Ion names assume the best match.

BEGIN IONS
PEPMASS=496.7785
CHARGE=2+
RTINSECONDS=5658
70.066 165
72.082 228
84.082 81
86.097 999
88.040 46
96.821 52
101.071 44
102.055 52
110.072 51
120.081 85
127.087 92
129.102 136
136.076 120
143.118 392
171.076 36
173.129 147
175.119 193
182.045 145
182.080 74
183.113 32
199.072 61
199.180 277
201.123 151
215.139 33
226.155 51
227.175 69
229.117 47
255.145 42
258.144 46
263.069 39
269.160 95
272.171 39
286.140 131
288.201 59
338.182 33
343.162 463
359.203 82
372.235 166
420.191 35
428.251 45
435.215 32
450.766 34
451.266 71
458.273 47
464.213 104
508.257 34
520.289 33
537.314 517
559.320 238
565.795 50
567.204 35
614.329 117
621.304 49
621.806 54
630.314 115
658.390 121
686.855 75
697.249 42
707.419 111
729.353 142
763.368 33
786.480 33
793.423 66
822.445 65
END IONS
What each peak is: 70.066 immonium P; 86.097 immonium L/I; 88.040 immonium D; 143.118 a1; 175.119 y1; 255.145 y2-NH3; 258.144 a2; 269.160 y5++; 272.171 y2; 286.140 b2; 343.162 b3; 520.289 y5-NH3; 537.314 y5; 707.419 y7; 822.445 y8
Suggested sequence: (cam)-LDGIPPAPR, 90%
PTMs: carbamidomethylation on the N-terminus
Monoisotopic mass: 991.5451 Da
Precursor error: -2.6 ppm
Bond coverage: 6 of 8
Measured neutral mass: 991.542 Da
Residues the ladder does not order: P5-A7

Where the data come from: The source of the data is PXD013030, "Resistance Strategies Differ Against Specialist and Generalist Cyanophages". Conditions of this sample: organism: Synechococcus; treatment: uninfected. Enzyme: trypsin. The spectra come from Q Exactive, and fragmentation was by HCD.